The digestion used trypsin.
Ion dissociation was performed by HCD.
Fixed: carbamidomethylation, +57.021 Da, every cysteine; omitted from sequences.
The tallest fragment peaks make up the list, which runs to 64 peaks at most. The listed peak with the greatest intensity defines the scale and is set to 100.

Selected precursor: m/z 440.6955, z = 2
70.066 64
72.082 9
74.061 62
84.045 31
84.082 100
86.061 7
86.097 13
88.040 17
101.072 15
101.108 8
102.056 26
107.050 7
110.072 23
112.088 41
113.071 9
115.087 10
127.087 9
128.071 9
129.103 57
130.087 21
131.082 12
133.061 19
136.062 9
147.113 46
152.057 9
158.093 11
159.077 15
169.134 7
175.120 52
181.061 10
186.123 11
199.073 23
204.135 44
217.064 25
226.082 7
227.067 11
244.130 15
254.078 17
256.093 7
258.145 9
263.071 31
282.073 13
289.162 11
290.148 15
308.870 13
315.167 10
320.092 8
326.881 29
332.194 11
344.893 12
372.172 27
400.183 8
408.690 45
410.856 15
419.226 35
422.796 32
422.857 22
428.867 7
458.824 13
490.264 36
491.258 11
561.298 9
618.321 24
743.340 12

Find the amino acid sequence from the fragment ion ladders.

The uncharged mass of the precursor at m/z 440.6955 (2+) is 879.376 Da.

Reading from the C-terminal end, the y series starts at water plus a proton (19.018):
y1 147.113: +128.095 = K
y2 204.135: +57.022 = G
y3 332.194: +128.059 = Q
y4 419.226: +87.032 = S
y5 490.264: +71.038 = A
y6 561.298: +71.034 = A
y7 618.321: +57.023 = G
The whole peptide (MH+) lies 262.06 above the last y ion, matching a gap that could be D + M(+15.99), or M + M

b-ion series, N-terminus onward, starting at 1.007 (a proton):
b2 263.071: +262.064 = a gap that could be D + M(+15.99), or M + M
b3 320.092: +57.021 = G

Together the steps give [262.064 Da]GAASQGK, with each open stretch written as its mass.

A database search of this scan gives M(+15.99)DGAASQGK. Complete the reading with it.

262.064 = M(+15.99)D (calculated 262.062)
Whole peptide: calculated 879.376 Da, measured 879.376.

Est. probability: 99%
Ion assignments:
- 147.113: y1
- 204.135: y2
- 332.194: y3
- 419.226: y4
- 490.264: y5
- 561.298: y6
- 618.321: y7
- 263.071: b2
- 320.092: b3
- 129.103: y1-H2O
- 130.087: y1-NH3
- 186.123: y2-H2O
- 315.167: y3-NH3
- 199.073: b2-CH4SO
- 256.093: b3-CH4SO
- 84.045: immonium Q-NH3
- 84.082: immonium K-NH3
- 88.040: immonium D
- 101.072: immonium Q
- 101.108: immonium K